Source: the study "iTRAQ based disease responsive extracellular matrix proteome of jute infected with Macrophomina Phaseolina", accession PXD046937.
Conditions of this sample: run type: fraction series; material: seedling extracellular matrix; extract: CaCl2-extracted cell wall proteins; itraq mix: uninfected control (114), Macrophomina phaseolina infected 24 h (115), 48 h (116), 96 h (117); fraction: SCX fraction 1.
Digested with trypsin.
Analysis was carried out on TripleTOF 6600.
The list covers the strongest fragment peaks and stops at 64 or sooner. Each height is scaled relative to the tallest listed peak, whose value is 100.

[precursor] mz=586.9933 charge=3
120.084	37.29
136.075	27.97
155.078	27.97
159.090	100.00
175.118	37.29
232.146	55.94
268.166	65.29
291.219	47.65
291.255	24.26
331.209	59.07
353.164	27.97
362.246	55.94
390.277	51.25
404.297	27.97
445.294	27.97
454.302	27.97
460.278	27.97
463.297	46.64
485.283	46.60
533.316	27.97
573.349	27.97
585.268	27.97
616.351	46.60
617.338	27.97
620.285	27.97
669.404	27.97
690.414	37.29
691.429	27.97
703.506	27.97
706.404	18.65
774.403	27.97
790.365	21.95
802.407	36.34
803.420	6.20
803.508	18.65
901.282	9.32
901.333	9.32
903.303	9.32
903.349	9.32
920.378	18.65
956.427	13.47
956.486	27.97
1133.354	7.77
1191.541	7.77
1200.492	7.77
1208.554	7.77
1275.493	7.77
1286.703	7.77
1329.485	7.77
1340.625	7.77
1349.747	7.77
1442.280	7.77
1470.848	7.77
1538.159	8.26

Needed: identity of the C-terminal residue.
Lysine, written K.

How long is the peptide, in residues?
A total of 14 residues.

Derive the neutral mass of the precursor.
Taking the proton mass 1.00728 off the m/z and then multiplying by 3 gives 1757.958 Da.

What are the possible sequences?
[+144.1021]-SVPGMWPGLVQTAK[+144.1021]
Certainty: confident
Not ruled out: none

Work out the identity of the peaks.
159.090 (W immonium), 232.146 (b1), 268.166 (int. PGL), 291.219 (y1), 331.209 (b2), 362.246 (y2), 445.294 (y3-18), 463.297 (y3), 485.283 (b4), 573.349 (y4-18), 690.414 (y5), 774.403 (a6), 802.407 (b6), 803.508 (y6), 956.486 (b8)

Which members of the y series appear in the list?
y1, y2, y3, y5 and y6.

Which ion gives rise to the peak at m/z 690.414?
At m/z 690.414 the ion is y5, which denotes the last 5 residues (VQTAK), charge 1+.